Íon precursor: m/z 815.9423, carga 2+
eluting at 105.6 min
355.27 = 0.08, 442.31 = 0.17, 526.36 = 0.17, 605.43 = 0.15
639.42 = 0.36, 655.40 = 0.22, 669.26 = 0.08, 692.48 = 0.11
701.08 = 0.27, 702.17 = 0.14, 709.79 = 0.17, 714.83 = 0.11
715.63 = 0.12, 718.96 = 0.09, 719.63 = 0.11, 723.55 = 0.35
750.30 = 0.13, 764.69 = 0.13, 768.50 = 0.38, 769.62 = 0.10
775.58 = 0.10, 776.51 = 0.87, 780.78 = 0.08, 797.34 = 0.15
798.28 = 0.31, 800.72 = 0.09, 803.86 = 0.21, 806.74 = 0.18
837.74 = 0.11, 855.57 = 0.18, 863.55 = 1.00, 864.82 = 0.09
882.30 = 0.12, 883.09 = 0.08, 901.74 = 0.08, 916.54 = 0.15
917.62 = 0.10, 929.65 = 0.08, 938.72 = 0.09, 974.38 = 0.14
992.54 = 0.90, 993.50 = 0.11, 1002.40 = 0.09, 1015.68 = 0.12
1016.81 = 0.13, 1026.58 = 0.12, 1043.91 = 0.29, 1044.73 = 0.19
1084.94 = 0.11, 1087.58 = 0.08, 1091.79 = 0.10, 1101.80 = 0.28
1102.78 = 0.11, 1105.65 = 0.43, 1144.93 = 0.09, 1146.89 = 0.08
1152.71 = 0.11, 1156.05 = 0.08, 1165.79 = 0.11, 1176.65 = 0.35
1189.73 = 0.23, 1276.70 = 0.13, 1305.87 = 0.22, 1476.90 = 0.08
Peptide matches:
1. VLIEALESGNYSSIK(+8) - 0.99
PTMs: a heavy SILAC label on K15; Calculated mass: 1629.8705 Da; Error: -0.3 ppm; Matched intensity: 48%; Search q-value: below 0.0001; Source protein: mevalonate kinase (mvaK1, A0A0H3KEQ1); Residues: 39-53; Order not fixed by the main ion series: V1-E4, G9-N10, S13-I14
Assigned peaks: {"y3": 355.27, "y4": 442.31, "y5": 605.43, "y7": 776.51, "y8": 863.55, "y9": 992.54, "y10": 1105.65, "y11": 1176.65, "b5": 526.36, "b6": 639.42, "b7": 768.50, "b8": 855.57, "b10": 1026.58, "b11": 1189.73, "b12": 1276.70, "b14": 1476.90, "y10-H2O": 1087.58, "b7 isotope": 769.62, "y9 isotope": 993.50}

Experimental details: This sample is of Staphylococcus aureus subsp. aureus str. Newman origin. Proteins were proteolysed with trypsin. Fragmentation | CID. Expect fragment mass errors of up to 0.5 m/z.